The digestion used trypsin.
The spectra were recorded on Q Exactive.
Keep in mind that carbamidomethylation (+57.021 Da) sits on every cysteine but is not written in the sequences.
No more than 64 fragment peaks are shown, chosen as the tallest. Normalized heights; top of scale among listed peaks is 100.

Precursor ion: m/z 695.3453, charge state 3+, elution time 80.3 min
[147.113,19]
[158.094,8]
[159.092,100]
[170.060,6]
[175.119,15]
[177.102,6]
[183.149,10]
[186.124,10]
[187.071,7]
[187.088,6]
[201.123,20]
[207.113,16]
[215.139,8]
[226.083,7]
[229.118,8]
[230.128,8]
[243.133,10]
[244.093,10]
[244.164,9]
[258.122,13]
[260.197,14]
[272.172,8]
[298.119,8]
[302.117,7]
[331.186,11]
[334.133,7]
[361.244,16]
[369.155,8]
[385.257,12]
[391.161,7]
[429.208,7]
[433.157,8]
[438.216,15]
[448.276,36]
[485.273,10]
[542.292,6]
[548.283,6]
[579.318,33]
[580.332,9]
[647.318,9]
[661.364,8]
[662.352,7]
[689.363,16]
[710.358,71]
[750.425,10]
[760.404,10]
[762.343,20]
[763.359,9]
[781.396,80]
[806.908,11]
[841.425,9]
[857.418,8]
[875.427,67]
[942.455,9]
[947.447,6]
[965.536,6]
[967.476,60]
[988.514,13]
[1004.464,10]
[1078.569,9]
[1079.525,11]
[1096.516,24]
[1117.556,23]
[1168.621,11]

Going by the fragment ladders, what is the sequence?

Precursor (3+) at m/z 695.3453: neutral mass 2083.014 Da.

With water plus a proton (19.018) as the starting point, the y ladder from the C-terminus reads:
y1 147.113: +128.095 = K
y2 260.197: +113.084 = L/I
y3 361.244: +101.047 = T
y4 448.276: +87.032 = S
y5 579.318: +131.042 = M
y6 710.358: +131.040 = M
y7 781.396: +71.038 = A
y8 967.476: +186.080 = W
y9 1096.516: +129.040 = E
Last y ion to MH+: 987.51 = a gap, not read here

b-ion ladder, read starting at the N-terminus, from a single proton (1.007):
b? 485.273: +484.266 = a gap, not read here
b? 542.292: +57.019 = G
b? 689.363: +147.071 = F
b? 760.404: +71.041 = A
b? 875.427: +115.023 = D
b? 988.514: +113.087 = L/I
b? 1117.556: +129.042 = E

That gives [484.266]GFADLEWAMMSTLK; these steps do not settle the rest. Leu and Ile weigh the same, so both are written L.

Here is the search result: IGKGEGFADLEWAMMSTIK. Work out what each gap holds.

IGKGE weighs 484.265, for the gap of 484.266.
Calculated mass 2083.012 Da; observed 2083.014 Da.

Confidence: almost certain
Peak identities:
mz,ion
147.113,y1
159.092,W immonium
186.124,internal GK
187.071,internal GE
201.123,internal DL-CO
215.139,internal TI
226.083,internal GEG-H2O
229.118,internal DL
230.128,internal WA-CO
243.133,internal LE
244.093,internal GEG
258.122,internal WA
260.197,y2
361.244,y3
391.161,internal GEGF
429.208,b9-H2O++
438.216,b9++
448.276,y4
485.273,b5
542.292,b6
579.318,y5
661.364,a7
689.363,b7
710.358,y6
760.404,b8
763.359,y13-NH3++
781.396,y7
857.418,b9-H2O
875.427,b9
967.476,y8
988.514,b10
1096.516,y9
1117.556,b11